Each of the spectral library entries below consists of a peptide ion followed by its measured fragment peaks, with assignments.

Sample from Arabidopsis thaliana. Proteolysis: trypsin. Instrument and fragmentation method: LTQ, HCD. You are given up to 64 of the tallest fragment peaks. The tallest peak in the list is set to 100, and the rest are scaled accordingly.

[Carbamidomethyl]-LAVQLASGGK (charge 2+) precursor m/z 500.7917
120.0807 : 100.00, 127.0501 : 4.43, 129.1021 : 34.81 = y1-H2O, 130.0652 : 4.13, 130.0862 : 20.37 = y1-NH3, 136.0754 : 20.17, 141.0654 : 4.10, 143.1175 : 94.63 = a1,
147.1123 : 26.98 = y1, 157.1333 : 4.55, 158.0921 : 7.78, 159.0919 : 6.12, 169.1331 : 6.05, 171.1122 : 9.11 = b1, 172.0710 : 12.26, 173.1289 : 4.46,
175.1186 : 19.12, 177.1020 : 11.34, 183.1125 : 5.22, 185.1650 : 4.35, 197.1280 : 10.23, 201.1225 : 8.39, 204.1346 : 5.27 = y2, 205.0965 : 15.01,
214.1543 : 48.54 = a2, 215.1391 : 9.58, 226.1184 : 5.03, 228.1345 : 9.03, 232.1396 : 20.98, 242.1493 : 37.84 = b2, 258.1437 : 11.92 = y6-NH3(2+), 260.1964 : 8.39,
261.1555 : 4.65 = y3, 270.1447 : 6.82, 318.1795 : 4.73, 341.2177 : 6.68 = b3, 348.1863 : 14.18 = y4, 361.1839 : 7.28, 379.2190 : 6.16, 419.2242 : 13.28 = y5,
498.2420 : 4.26, 506.2319 : 16.19, 532.3068 : 14.94 = y6, 555.7668 : 22.91, 575.2916 : 5.85, 591.2846 : 43.36, 617.3604 : 5.89, 634.2943 : 5.51,
635.2931 : 8.13, 643.3392 : 11.27 = y7-NH3, 647.8266 : 22.58, 660.3719 : 11.77 = y7, 676.3376 : 46.14, 698.3987 : 4.57, 700.3959 : 4.92, 706.3330 : 5.12,
715.4224 : 5.60, 730.4443 : 5.62, 759.4341 : 28.00 = y8, 825.4104 : 4.57, 830.4747 : 16.74 = y9, 831.4640 : 4.90, 950.4212 : 4.22, 994.4328 : 4.48
Match confidence: 85%

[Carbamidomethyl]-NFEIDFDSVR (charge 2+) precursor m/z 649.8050
120.0806 : 60.35 = immonium F, 127.0501 : 33.20, 129.1020 : 21.96, 130.0653 : 8.91, 130.0858 : 11.49, 136.0750 : 27.88, 143.1173 : 10.38, 144.0762 : 27.59 = a1,
147.1123 : 20.23, 157.1324 : 11.41, 159.0766 : 8.51, 159.0913 : 16.36, 172.0711 : 39.40 = b1, 173.0915 : 16.72, 175.1186 : 38.40 = y1, 177.1018 : 18.74,
185.1279 : 14.56, 199.1795 : 8.56, 224.7105 : 11.25, 224.7330 : 8.38, 227.1737 : 31.37, 229.0959 : 8.21, 232.1072 : 38.04, 246.1230 : 16.13,
249.0968 : 9.04, 249.1586 : 14.37, 252.0981 : 9.01, 267.1082 : 8.91, 274.1176 : 31.18, 277.1527 : 9.44, 285.0842 : 8.72, 286.1749 : 15.88,
291.1440 : 77.20 = a2, 302.1117 : 30.27 = b2-NH3, 310.1751 : 30.88, 319.1385 : 32.50 = b2, 320.1359 : 9.84, 340.2595 : 10.55, 357.1055 : 14.43, 357.2110 : 9.34,
361.2180 : 46.90 = y3, 403.1576 : 9.88, 423.2561 : 16.92, 430.2383 : 11.67, 431.1506 : 19.91 = b3-NH3, 448.1773 : 8.45 = b3, 459.2204 : 9.91 = y4-NH3, 476.2448 : 11.79 = y4,
623.3125 : 61.57 = y5, 643.3845 : 7.91, 708.3282 : 28.78, 714.4184 : 14.20, 729.4397 : 9.77, 738.3386 : 93.90 = y6, 829.4507 : 33.72, 850.4640 : 17.77,
851.4238 : 100.00 = y7, 942.5346 : 19.34, 962.4597 : 19.73 = y8-H2O, 963.4380 : 9.47 = y8-NH3, 980.4661 : 97.75 = y8, 1013.5794 : 17.50, 1021.5190 : 8.77, 1127.5225 : 10.74 = y9
Match confidence: 85%

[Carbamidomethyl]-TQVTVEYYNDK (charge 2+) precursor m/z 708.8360
129.1017 : 6.65 = y1-H2O, 131.0810 : 21.48 = a1, 136.0754 : 7.34 = immonium Y, 141.0649 : 4.21, 147.1125 : 4.49 = y1, 158.0915 : 4.57, 159.0761 : 3.21 = b1, 169.0961 : 4.14,
175.1189 : 12.06, 176.1023 : 22.47, 183.1113 : 4.25, 186.0867 : 14.18, 186.1231 : 5.36, 201.1228 : 20.73, 214.1185 : 7.56, 228.1328 : 3.76,
229.1172 : 35.28, 242.1118 : 11.07, 259.1387 : 4.77 = a2, 262.1388 : 3.29 = y2, 285.1541 : 5.71, 287.1340 : 24.79 = b2, 297.1170 : 6.54, 300.1546 : 9.69,
300.3394 : 4.12, 315.1286 : 7.31, 325.1504 : 5.93, 338.1801 : 3.26, 342.1765 : 4.17, 359.1555 : 3.20 = y3-NH3, 369.1758 : 7.81 = b3-NH3, 376.1819 : 7.21 = y3,
386.2006 : 9.17 = b3, 388.7032 : 7.87, 396.1825 : 4.25, 397.1712 : 3.12, 414.1963 : 14.61, 452.2197 : 7.21, 468.2418 : 5.95, 485.2676 : 4.19,
513.2654 : 4.70, 539.2405 : 7.95 = y4, 551.2855 : 5.21, 606.2950 : 4.52, 700.3420 : 3.47, 702.3082 : 9.66 = y5, 759.3731 : 3.59, 776.4020 : 67.58,
831.3495 : 8.37 = y6, 847.4411 : 11.72, 883.4067 : 4.02, 887.4301 : 3.16, 904.4602 : 100.00, 930.4102 : 7.03 = y7, 1003.5233 : 18.88, 1012.4285 : 3.78,
1031.4680 : 12.05 = y8, 1032.4579 : 7.42, 1117.5608 : 11.73, 1130.5312 : 11.10 = y9, 1131.5177 : 7.06, 1171.5775 : 3.74, 1188.6014 : 11.12, 1241.5623 : 3.25 = y10-NH3
Match confidence: 85%

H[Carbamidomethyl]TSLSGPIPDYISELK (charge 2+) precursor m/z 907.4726
120.0809 : 24.78, 129.1022 : 51.77 = y1-H2O, 130.0862 : 20.70 = y1-NH3, 136.0755 : 38.24 = immonium Y, 143.1174 : 13.15, 147.1126 : 29.64 = y1, 157.0969 : 8.40, 159.0762 : 9.27,
159.0918 : 11.26, 167.0926 : 100.00 = a1, 175.1189 : 23.76, 185.0920 : 8.01 = internal PD-CO, 195.0872 : 8.02, 201.1236 : 10.82 = internal SL, 213.0870 : 10.74 = internal PD, 229.1180 : 7.83,
242.1862 : 12.51 = y2-H2O, 252.1081 : 9.45, 260.1964 : 34.75 = y2, 268.1391 : 9.00 = a2, 286.1402 : 9.82, 296.1346 : 60.71 = b2, 376.1476 : 16.81 = internal PDY, 476.2728 : 24.78 = y4,
496.2511 : 11.59 = b4, 565.2672 : 11.85 = b5-H2O, 582.2864 : 8.95, 583.2853 : 13.50 = b5, 640.3019 : 8.97 = b6, 752.4218 : 17.47 = y6, 763.3735 : 10.85, 783.9119 : 12.34,
792.9155 : 71.03, 822.4472 : 11.53 = a8, 824.3856 : 8.87, 830.3818 : 9.01, 832.4354 : 14.72 = b8-H2O, 839.3860 : 20.61, 845.3950 : 10.53, 850.4401 : 61.66 = b8,
854.3892 : 24.83, 867.9032 : 7.75, 869.3965 : 9.92, 876.9013 : 12.14, 877.4022 : 21.67, 883.3928 : 12.08, 889.4296 : 8.05, 890.4537 : 8.19,
891.9069 : 25.19, 898.4606 : 43.02 = parent-H2O(2+), 927.4619 : 9.79, 964.4955 : 43.33 = y8, 1062.5181 : 12.64 = b10, 1225.5789 : 12.14 = b11, 1231.6459 : 14.71 = y11, 1232.6498 : 35.83,
1318.7036 : 13.36 = y12, 1319.6859 : 9.23, 1338.6567 : 10.33 = b12, 1487.7631 : 15.39, 1518.8040 : 20.24 = y14, 1554.7373 : 7.71 = b14, 1619.8719 : 15.21 = y15, 1620.8397 : 9.12
Match confidence: 85%